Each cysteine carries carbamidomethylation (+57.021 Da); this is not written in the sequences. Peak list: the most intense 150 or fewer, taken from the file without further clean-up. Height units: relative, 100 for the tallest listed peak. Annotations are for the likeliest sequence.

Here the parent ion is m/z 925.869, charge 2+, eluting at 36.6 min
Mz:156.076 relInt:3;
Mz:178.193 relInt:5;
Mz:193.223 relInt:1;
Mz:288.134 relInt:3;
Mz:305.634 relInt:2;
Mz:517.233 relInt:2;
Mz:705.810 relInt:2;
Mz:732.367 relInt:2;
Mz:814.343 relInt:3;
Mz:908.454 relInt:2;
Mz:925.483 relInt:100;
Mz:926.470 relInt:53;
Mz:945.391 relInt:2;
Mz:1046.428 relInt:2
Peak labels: 814.343 = y7+; 945.391 = y8+; 1046.428 = y9+
Proposed peptide: ECSSQNVTMSCSEGFK
Match probability: 60%
Alternative assignments: something unlisted (40%)
Neutral mass: 1849.723 Da

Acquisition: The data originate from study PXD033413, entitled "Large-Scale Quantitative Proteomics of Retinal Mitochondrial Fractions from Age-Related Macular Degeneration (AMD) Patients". Biological source: Homo sapiens. For digestion, trypsin was used. Spectra from Orbitrap Fusion Lumos.